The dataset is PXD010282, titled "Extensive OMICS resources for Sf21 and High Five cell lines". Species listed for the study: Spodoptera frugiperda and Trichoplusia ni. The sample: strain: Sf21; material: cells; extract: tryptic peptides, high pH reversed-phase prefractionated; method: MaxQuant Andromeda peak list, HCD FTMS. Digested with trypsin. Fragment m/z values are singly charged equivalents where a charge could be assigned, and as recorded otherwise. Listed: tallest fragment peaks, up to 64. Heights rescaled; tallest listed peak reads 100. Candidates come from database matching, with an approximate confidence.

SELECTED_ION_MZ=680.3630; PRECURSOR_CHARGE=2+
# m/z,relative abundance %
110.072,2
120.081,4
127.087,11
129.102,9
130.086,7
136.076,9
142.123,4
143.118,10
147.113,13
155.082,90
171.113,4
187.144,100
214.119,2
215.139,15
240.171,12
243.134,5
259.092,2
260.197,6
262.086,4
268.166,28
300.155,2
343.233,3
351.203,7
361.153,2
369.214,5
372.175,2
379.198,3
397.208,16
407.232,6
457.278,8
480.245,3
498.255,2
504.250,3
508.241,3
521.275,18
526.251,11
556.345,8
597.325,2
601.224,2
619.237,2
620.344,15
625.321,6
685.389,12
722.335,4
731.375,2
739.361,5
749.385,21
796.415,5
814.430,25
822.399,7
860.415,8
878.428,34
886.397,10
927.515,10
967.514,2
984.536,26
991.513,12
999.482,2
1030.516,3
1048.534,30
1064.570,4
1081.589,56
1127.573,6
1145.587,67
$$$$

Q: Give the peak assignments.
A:
147.113  y_1
260.197  y_2
407.232  y_3
521.275  y_4
620.344  y_5
749.385  y_6
878.428  y_7
991.513  y_8
1048.534  y_9
1145.587  y_10
215.139  b_2
369.214  b_4
129.102  y_1-H2O
130.086  y_1-NH3
343.233  y_3-CH4SO
457.278  y_4-CH4SO
504.250  y_4-NH3
556.345  y_5-CH4SO
685.389  y_6-CH4SO
731.375  y_6-H2O
814.430  y_7-CH4SO
860.415  y_7-H2O
927.515  y_8-CH4SO
984.536  y_9-CH4SO
1030.516  y_9-H2O
1081.589  y_10-CH4SO
1127.573  y_10-H2O
351.203  b_4-H2O
187.144  a_2
127.087  internal PG-CO
143.118  internal GI-CO
155.082  internal PG
171.113  internal GI
214.119  internal VN
243.134  internal IE
259.092  internal EE
262.086  internal NM(ox)
268.166  internal IPG
300.155  internal GIE
361.153  internal VNM(ox)
372.175  internal IEE
397.208  internal PGIE
526.251  internal PGIEE
625.321  internal PGIEEV

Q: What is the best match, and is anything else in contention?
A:
  TIPGIEEVNM(ox)IK (prob. 99%)

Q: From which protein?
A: Transcription factor BTF3 (LOC118270365, A0A2H1W368, Spodoptera frugiperda), residues 50 to 61 (shared; other genes: 1).

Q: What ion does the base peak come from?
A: The annotation at m/z 187.144 is a_2, which stands for the first 2 residues (TI), charge 1+, minus CO.